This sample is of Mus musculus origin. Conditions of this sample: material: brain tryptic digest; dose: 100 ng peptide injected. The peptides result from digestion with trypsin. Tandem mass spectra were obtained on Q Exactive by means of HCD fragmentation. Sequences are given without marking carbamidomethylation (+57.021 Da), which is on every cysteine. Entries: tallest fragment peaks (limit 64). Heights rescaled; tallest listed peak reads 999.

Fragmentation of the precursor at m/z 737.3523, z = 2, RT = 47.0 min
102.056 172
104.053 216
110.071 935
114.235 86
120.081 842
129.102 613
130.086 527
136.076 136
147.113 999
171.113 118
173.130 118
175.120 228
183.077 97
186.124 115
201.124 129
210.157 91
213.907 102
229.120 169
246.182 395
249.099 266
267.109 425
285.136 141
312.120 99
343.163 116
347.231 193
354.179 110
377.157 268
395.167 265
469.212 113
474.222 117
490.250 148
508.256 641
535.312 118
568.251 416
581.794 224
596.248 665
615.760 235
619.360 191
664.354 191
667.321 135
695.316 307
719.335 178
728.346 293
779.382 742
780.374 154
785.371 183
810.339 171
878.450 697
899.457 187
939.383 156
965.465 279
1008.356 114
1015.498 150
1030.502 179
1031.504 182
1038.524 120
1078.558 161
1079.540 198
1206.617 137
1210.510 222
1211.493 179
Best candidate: [Gln->pyro-Glu]-QAEFHVDESTTVK
Estimated confidence: 0.99
Other contenders: none in contention
Modifications: cyclisation to pyroglutamate on the N-terminus | Mass error: +7.9 ppm | Bonds covered: 10 of 12 | From protein: Alpha-1-antitrypsin 1-5 (Serpina1e, Q00898) | Taxon: Mus musculus | Neutral mass: 1472.690 Da | Residues whose order the peaks leave open: Q1-A2, S9-T10
Fragment ions:
102.056 172 E immonium
104.053 216 n/a
110.071 935 H immonium
114.235 86 n/a
120.081 842 F immonium
129.102 613 y1-H2O+
130.086 527 y1-NH3+
136.076 136 n/a
147.113 999 y1+
171.113 118 n/a
173.130 118 int. TV-CO
175.120 228 n/a
183.077 97 b2+
186.124 115 n/a
201.124 129 int. TV
210.157 91 n/a
213.907 102 n/a
229.120 169 n/a
246.182 395 y2+
249.099 266 n/a
267.109 425 n/a
285.136 141 int. FH
312.120 99 b3+
343.163 116 n/a
347.231 193 y3+
354.179 110 n/a
377.157 268 n/a
395.167 265 n/a
469.212 113 n/a
474.222 117 n/a
490.250 148 n/a
508.256 641 y9++
535.312 118 y5+
568.251 416 a5+
581.794 224 y10++
596.248 665 b5+
615.760 235 n/a
619.360 191 n/a
664.354 191 y6+
667.321 135 a6+
695.316 307 b6+
719.335 178 n/a
728.346 293 parent-H2O++
779.382 742 y7+
780.374 154 n/a
785.371 183 n/a
810.339 171 b7+
878.450 697 y8+
899.457 187 n/a
939.383 156 b8+
965.465 279 n/a
1008.356 114 n/a
1015.498 150 y9+
1030.502 179 n/a
1031.504 182 n/a
1038.524 120 n/a
1078.558 161 n/a
1079.540 198 n/a
1206.617 137 n/a
1210.510 222 b11-H2O+
1211.493 179 b11-NH3+
Probable second peptide in the scan: EHQISSGDFPSLR/2 at m/z 736.86, with y1+ 175.120, b2+ 267.109, b3+ 395.167, y5+ 619.360, y9+ 965.465, y10+ 1078.558, y11+ 1206.617